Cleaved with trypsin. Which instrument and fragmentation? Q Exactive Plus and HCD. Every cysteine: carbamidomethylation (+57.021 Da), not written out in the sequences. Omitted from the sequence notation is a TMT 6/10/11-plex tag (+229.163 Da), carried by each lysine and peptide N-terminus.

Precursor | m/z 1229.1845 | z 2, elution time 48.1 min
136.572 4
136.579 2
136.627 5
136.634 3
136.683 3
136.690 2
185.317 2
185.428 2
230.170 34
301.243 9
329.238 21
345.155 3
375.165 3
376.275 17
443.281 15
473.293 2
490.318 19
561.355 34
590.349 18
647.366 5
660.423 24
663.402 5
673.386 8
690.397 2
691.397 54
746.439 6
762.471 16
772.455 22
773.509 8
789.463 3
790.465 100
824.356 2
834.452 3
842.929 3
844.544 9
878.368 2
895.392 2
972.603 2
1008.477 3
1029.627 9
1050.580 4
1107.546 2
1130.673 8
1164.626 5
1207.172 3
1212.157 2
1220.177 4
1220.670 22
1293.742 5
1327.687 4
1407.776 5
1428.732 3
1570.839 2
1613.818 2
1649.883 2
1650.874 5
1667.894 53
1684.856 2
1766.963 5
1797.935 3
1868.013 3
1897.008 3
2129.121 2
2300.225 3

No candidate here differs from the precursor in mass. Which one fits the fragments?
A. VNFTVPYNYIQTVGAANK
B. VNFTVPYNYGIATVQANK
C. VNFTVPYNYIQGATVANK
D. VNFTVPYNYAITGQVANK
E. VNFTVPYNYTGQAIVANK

E, which is VNFTVPYNYTGQAIVANK. b and y ion matches: 22 for A, 22 for B, 24 for C, 24 for D and 31 for E.

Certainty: confident, 99%
Ion assignments: 376.275: y1, 490.318: y2, 561.355: y3, 660.423: y4, 773.509: y5, 844.544: y6, 972.603: y7, 1029.627: y8, 1130.673: y9, 1293.742: y10, 647.366: y10++, 1407.776: y11, 1570.839: y12, 1667.894: y13, 834.452: y13++, 1766.963: y14, 1868.013: y15, 2129.121: y17, 329.238: b1, 443.281: b2, 590.349: b3, 691.397: b4, 790.465: b5, 1050.580: b7, 1164.626: b8, 1327.687: b9, 1428.732: b10, 1613.818: b12, 1684.856: b13, 1797.935: b14, 1897.008: b15, 473.293: y2-NH3, 1649.883: y13-H2O, 1650.874: y13-NH3, 673.386: b4-H2O, 772.455: b5-H2O, 301.243: a1, 663.402: a4, 762.471: a5, 1220.177: precursor-H2O++, 1220.670: precursor-NH3++, 375.165: int. PYN, 230.170: tag ion